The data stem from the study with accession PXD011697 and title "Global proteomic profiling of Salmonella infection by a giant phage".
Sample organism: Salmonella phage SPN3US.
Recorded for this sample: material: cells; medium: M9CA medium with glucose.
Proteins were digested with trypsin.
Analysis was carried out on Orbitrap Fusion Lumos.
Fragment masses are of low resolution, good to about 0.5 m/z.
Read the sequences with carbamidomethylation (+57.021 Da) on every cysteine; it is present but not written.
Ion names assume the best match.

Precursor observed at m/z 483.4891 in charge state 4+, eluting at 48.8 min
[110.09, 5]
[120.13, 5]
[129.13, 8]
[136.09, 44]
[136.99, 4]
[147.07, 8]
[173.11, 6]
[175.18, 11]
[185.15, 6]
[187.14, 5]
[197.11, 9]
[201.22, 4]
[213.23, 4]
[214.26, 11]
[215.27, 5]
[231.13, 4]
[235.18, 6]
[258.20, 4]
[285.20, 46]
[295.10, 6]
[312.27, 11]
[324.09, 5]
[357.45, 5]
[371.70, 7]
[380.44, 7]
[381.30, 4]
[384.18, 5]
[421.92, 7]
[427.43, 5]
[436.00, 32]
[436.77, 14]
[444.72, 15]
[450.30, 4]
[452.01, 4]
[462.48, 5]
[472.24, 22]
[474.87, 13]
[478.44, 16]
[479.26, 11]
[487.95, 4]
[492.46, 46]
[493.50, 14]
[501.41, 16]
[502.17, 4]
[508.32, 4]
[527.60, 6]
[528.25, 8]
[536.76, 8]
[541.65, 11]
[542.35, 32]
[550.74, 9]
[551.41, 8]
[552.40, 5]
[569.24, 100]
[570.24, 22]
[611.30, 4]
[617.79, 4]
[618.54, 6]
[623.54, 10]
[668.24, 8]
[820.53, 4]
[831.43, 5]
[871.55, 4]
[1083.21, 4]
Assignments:
175.18	y1
312.27	y2
472.24	y3
569.24	y4
668.24	y5
831.43	y6
450.30	b4
444.72	b8 2+
501.41	b9 2+
550.74	b10 2+
436.00	b8-H2O 2+
492.46	b9-H2O 2+
623.54	b11-H2O 2+
214.26	a2
285.20	a3
110.09	H immonium
136.09	Y immonium
570.24	y4 M+1
Hits:
1. QLAHDGHEIVYVPCHR	0.99
PTMs: only the fixed ones; Formula: C84H127N27O24S; Calculated mass: 1929.9268 Da; Mass error: +0.3 ppm; Cleavages seen: 9 of 15; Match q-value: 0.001